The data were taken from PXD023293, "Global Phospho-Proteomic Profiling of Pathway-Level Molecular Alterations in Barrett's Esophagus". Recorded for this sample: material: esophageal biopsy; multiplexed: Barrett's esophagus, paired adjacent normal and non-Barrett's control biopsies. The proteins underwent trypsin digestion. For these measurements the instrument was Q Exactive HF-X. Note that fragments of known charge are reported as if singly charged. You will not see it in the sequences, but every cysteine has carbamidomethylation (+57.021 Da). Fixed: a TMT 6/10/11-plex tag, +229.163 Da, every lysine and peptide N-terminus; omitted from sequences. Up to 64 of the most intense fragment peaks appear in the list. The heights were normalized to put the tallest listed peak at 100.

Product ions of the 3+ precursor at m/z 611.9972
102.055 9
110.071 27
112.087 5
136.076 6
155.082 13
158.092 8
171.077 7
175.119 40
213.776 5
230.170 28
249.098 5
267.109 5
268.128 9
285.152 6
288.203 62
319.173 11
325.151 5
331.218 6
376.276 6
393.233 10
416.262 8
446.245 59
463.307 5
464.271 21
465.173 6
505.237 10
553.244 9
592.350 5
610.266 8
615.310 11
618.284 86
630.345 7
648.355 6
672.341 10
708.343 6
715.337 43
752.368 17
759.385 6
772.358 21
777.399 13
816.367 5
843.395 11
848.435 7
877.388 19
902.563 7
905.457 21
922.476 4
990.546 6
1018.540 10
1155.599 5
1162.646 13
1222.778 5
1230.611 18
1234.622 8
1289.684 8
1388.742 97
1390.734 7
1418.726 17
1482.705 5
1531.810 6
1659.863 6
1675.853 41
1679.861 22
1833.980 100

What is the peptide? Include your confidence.
TDPEMEKELQR
Estimated probability: 99%

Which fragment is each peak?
[(102.055, "Imm-E"), (112.087, "Imm-R-NH3"), (158.092, "y1-NH3"), (175.119, "y1"), (230.170, "tag ion"), (331.218, "b1"), (416.262, "y3"), (446.245, "b2"), (672.341, "b4"), (902.563, "y5"), (1162.646, "y7"), (1289.684, "b7"), (1388.742, "y9"), (1390.734, "a8"), (1418.726, "b8"), (1531.810, "b9"), (1659.863, "b10"), (1833.980, "precursor")]